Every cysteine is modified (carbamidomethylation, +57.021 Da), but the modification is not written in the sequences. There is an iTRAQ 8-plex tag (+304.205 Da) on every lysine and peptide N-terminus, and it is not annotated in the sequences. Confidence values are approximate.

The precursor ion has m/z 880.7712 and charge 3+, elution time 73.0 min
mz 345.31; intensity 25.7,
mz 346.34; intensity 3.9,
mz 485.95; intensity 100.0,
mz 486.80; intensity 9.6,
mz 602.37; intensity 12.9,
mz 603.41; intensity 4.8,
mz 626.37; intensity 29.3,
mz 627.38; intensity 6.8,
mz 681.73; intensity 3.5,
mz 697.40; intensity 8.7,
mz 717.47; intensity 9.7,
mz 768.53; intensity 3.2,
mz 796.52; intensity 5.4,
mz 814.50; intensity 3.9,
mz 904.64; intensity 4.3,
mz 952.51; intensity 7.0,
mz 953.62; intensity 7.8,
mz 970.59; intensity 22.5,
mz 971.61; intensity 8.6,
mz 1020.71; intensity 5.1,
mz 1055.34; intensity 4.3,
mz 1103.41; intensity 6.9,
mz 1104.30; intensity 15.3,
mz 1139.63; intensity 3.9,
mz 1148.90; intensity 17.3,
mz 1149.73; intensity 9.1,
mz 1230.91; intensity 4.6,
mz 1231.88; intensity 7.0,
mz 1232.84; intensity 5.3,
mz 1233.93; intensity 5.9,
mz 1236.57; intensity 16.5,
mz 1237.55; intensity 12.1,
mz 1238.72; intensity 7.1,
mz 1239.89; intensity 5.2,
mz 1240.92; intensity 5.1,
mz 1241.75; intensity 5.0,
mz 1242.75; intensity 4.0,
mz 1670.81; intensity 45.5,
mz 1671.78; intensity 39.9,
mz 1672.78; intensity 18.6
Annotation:
- 345.31: y3 +AVR
- 602.37: y6 +AAD
- 717.47: y7 +D
- 970.59: y9 +PR
- 485.95: y9^2
- 681.73: y12^2 +FED
- 1670.81: b12
- 1148.90: b18^2
- 1233.93: b20^2 +AV
- 952.51: y9-H2O
- 1139.63: b18-H2O^2
- 603.41: y6 iso1
- 971.61: y9 iso1
- 1671.78: b12 iso1
Match: NPP[Oxidation]GFAFVEFEDPRDAADAVR
Estimated probability: 40%
Measured neutral mass: 2639.292 Da

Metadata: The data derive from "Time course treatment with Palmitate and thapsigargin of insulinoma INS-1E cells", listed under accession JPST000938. The sample was taken from Rattus rattus. Sample details: material: INS-1E insulinoma cells; strain: INS-1E. The protease used was trypsin. MS instrument: LTQ Orbitrap Velos | fragmentation: CID. Fragments were measured at unit resolution, so match them within 0.5 m/z.